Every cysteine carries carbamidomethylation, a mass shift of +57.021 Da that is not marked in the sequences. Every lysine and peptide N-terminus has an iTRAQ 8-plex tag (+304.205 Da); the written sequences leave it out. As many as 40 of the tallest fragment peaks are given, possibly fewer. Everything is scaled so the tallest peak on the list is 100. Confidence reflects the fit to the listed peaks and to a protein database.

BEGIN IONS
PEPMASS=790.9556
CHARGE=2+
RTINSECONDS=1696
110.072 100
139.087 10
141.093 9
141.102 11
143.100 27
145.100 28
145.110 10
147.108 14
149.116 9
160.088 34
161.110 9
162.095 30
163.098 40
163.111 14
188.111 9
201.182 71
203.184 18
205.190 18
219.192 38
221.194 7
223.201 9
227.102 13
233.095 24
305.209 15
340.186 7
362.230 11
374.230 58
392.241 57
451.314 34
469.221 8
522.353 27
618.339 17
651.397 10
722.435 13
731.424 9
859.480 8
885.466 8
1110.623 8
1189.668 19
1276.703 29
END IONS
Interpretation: SPELQAEAK (confidence 0.99)
Modified residues: only the fixed ones
Precursor error: -4.1 ppm
Share of listed intensity explained: 24%
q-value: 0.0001
Explained peaks: 305.209 tag ion | 340.186 int(PEL) | 392.241 b1 | 451.314 y1 | 522.353 y2 | 618.339 b3 | 651.397 y3 | 722.435 y4 | 731.424 b4 | 859.480 b5 | 1189.668 y8

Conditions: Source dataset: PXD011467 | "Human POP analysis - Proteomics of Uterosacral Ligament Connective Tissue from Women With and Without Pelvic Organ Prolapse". Origin (species): Homo sapiens. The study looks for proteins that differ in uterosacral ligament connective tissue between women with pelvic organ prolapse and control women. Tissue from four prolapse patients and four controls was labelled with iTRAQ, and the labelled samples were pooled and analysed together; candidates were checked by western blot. Experimental condition: material: uterosacral ligament connective tissue. The digesting enzyme was trypsin. What were the spectra measured on? Q Exactive.